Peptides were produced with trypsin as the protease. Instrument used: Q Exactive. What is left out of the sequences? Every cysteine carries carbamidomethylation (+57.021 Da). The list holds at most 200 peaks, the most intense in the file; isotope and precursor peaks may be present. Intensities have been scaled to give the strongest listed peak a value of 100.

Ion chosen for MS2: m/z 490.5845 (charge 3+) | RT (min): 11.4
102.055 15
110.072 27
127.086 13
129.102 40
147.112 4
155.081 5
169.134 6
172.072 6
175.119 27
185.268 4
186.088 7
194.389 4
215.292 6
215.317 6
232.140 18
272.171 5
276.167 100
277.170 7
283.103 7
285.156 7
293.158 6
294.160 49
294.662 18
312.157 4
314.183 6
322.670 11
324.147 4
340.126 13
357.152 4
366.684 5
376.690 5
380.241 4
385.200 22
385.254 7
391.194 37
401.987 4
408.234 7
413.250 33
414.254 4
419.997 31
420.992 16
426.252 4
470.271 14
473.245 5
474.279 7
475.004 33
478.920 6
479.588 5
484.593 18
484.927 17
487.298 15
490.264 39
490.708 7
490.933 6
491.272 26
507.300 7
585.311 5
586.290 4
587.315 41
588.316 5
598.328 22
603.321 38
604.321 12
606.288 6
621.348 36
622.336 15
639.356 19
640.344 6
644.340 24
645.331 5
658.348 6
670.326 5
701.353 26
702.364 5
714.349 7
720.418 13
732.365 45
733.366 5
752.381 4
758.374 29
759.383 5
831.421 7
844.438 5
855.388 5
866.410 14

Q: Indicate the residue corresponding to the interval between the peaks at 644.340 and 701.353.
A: Observed difference: 57.013. Matching residue: glycine (G). Residue mass: 57.021.

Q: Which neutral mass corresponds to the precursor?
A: Take the m/z, subtract 1.00728, multiply what remains by 3, and you get 1468.732 Da.

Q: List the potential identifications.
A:
#1 KGGAVGQNGGGPVDTR [almost certain, 99%]

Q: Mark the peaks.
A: int(GP-28) 127.09; int(GP) 155.08; int(NG) 172.07; y1 175.12; int(GQ) 186.09; y2 276.17; y2 iso1 277.17; y5-18^2 285.16; y5^2 294.16; y5^2 iso1 294.66; int(PVD) 312.16; b4 314.18; y6^2 322.67; int(GQNG) 357.15; b9-17^2 376.69; b9^2 385.20; a5 385.25; y3 391.19; b5 413.25; b5 iso1 414.25; b6 470.27; y5 587.32; y5 iso1 588.32; b7 598.33; y6 644.34; y7 701.35; y8 758.37; y8 iso1 759.38; y9-17 855.39; b11-17 866.41

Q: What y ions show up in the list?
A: y1, y2, y3, y5, y6, y7 and y8.

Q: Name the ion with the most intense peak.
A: The annotation at m/z 276.167 is y2, which stands for the last 2 residues (TR), charge 1+.

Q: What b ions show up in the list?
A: b4, b5, b6, b7 and b9.